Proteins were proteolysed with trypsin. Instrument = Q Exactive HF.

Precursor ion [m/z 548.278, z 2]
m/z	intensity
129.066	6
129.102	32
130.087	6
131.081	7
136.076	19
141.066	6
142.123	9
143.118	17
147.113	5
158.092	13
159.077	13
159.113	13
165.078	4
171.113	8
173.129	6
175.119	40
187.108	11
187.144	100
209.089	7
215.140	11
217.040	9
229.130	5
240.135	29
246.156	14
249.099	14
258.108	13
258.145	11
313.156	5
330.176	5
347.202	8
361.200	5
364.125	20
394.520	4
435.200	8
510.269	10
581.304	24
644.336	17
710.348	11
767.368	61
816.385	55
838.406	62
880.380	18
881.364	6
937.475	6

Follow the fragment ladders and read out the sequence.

Precursor m/z 548.278, charge 2+, neutral mass 1094.541 Da.

y series | from C-terminus | start H2O + H+ (19.018):
y1 175.119: +156.101 = R
y2 246.156: +71.037 = A
y3 347.202: +101.046 = T
y4 510.269: +163.067 = Y
y5 581.304: +71.035 = A
y6 710.348: +129.044 = E
y7 767.368: +57.020 = G
y8 838.406: +71.038 = A
y9 937.475: +99.069 = V
The whole peptide (MH+) lies 158.07 above the last y ion, matching a gap (could be A + S, or G + T, in either order)

Starting from a proton (1.007), the b series reads from the N-terminus:
b2 159.077: +158.070 = a gap (could be A + S, or G + T, in either order)
b3 258.145: +99.068 = V

What the steps support is [158.070]VAGEAYTAR; they leave the rest open.

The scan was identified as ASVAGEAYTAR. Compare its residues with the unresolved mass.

- AS: calculated 158.069, observed 158.070
The peptide's calculated mass is 1094.536 Da.

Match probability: 90%
Fragment ions:
129.07	internal-AG
131.08	a2
136.08	Imm-Y
141.07	b2-18
143.12	internal-VA-28
158.09	y1-17
159.08	b2
159.11	internal-SV-28
171.11	internal-VA
175.12	y1
187.11	internal-SV
229.13	y2-17
240.14	b3-18
246.16	y2
258.11	internal-AGE
258.15	b3
330.18	y3-17
347.20	y3
510.27	y4
581.30	y5
710.35	y6
767.37	y7
838.41	y8
937.48	y9